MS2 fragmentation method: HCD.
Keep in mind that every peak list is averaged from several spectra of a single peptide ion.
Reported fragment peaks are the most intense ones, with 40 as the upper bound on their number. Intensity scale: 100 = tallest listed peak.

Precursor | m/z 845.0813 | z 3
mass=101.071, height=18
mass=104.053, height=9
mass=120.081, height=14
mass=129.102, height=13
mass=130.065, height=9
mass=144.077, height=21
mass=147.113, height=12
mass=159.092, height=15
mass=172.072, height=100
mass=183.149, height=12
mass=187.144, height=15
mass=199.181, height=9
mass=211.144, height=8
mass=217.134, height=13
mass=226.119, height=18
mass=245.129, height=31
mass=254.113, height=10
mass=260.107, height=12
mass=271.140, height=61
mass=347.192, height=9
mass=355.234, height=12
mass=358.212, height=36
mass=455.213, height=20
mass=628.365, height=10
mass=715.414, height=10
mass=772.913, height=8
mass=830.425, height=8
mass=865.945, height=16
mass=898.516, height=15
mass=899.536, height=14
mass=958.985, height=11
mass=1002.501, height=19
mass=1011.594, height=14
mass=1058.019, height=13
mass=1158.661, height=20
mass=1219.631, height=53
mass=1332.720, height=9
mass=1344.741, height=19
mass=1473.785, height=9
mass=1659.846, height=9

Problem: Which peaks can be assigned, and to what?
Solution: y1 +K = 147.113; y3 +AE = 347.192; y6 +PAL = 628.365; y8 +NR = 898.516; y9 +L = 1011.594; y10 +F = 1158.661; y11 +W = 1344.741; y12 +E = 1473.785; y13++ +A = 772.913; y14 +D = 1659.846; y14++ = 830.425; y15++ +A = 865.945; y16++ +W = 958.985; y17++ +S = 1002.501; b1 +(+43.01)-Q = 172.072; b2 +V = 271.140; y1-H2O = 129.102; y18-NH3++ = 1058.019; b2-NH3 = 254.113; a1 = 144.077; int(MQ) = 260.107; Q immonium = 101.071; M immonium = 104.053; F immonium = 120.081; W immonium = 159.092

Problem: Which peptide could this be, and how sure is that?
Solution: (+43.01)-QVMQSWADAEWFLNRPALAEK (99%)

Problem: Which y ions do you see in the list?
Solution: y1, y3, y6, y8, y9, y10, y11, y12, y13, y14, y15, y16 and y17.

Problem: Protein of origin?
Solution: Aconitate hydratase B (acnB, P36683), residues 145 to 165.

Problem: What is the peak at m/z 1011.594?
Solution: Peak at m/z 1011.594, assigned y9: the last 9 residues (LNRPALAEK), charge 1+.